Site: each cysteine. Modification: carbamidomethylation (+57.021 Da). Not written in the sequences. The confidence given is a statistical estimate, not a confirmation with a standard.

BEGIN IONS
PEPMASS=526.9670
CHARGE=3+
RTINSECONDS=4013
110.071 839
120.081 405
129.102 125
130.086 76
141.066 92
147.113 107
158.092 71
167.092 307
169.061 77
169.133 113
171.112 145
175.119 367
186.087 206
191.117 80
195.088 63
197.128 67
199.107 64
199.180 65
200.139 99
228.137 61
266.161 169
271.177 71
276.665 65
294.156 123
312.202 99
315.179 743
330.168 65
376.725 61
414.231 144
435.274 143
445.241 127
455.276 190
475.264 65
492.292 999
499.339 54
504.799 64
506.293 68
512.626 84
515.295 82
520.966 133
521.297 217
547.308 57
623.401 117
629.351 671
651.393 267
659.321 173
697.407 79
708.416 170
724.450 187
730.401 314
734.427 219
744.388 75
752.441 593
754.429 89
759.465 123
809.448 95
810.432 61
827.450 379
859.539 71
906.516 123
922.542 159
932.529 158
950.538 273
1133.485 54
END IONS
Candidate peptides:
1) ANLRPVTPTHGFLR (0.99)
Precursor mass error: +0.1 ppm
Backbone bonds with an ion: 11 of 13
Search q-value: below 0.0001
Source protein: Synemin (Synm, Q70IV5)
Residues: 424-437
Species: Mus musculus
Order not fixed by the main ion series: L3-R4, F12-L13
Peak assignments: 175.119 (y(1)), 435.274 (y(3)), 492.292 (y(4)), 629.351 (y(5)), 315.179 (y(5)^2+), 730.401 (y(6)), 827.450 (y(7)), 414.231 (y(7)^2+), 697.407 (y(12)^2+), 754.429 (y(13)^2+), 186.087 (b(2)), 455.276 (b(4)), 228.137 (b(4)^2+), 276.665 (b(5)^2+), 651.393 (b(6)), 752.441 (b(7)), 376.725 (b(7)^2+), 950.538 (b(9)), 475.264 (y(4)-17), 809.448 (y(7)-18), 810.432 (y(7)-17), 169.061 (b(2)-17), 734.427 (b(7)-18), 932.529 (b(9)-18), 158.092 (a(2)), 271.177 (a(3)), 623.401 (a(6)), 724.450 (a(7)), 922.542 (a(9)), 520.966 (p-18^3+), 521.297 (p-17^3+), 167.092 (internal-HG-28), 169.133 (internal-PV-28), 171.112 (internal-TP-28), 195.088 (internal-HG), 197.128 (internal-PV), 199.107 (internal-TP), 110.071 (immonium H), 120.081 (immonium F)

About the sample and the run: Source species: Mus musculus. The sample: genotype: wild type; material: bladder; extract: integral membrane fraction (carbonate-extracted); time: adult. The digesting enzyme was trypsin.